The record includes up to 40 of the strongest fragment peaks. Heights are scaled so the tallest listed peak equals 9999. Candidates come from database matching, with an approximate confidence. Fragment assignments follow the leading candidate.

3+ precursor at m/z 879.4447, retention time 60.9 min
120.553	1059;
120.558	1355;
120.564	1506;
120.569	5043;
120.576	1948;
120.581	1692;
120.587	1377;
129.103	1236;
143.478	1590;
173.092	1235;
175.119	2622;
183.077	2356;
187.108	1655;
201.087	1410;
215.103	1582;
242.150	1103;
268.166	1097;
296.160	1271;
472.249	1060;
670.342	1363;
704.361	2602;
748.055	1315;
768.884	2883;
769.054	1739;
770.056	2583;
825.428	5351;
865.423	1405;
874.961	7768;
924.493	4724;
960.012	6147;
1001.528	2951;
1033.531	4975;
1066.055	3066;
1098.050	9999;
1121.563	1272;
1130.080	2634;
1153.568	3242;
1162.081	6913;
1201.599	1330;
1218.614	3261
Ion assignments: y1 at 175.119; y12^2+ at 704.361; y13^2+ at 768.884; y14^2+ at 825.428; y15^2+ at 874.961; y16^2+ at 924.493; y17^2+ at 960.012; y18^2+ at 1033.531; y19^2+ at 1098.050; y20^2+ at 1162.081; y21^2+ at 1218.614; b2 at 201.087; y18-64^2+ at 1001.528; y19-64^2+ at 1066.055; y20-64^2+ at 1130.080; y20-17^2+ at 1153.568; b2-18 at 183.077; b3-18 at 296.160; a2 at 173.092; internal-VD-28 at 187.108; internal-VD at 215.103; internal-IQ at 242.150
Candidates, best first:
1. [Acetyl]-ASIQEM[Oxidation]AVVLEGAQC[Carbamidomethyl]IIGYRVDR (65%)
2. anything else (35%)
Precursor neutral mass: 2635.312 Da

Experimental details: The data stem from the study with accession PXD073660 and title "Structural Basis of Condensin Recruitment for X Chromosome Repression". The sample was prepared from Caenorhabditis elegans. Digestion was done with trypsin. Tandem mass spectra were obtained on Orbitrap Ascend.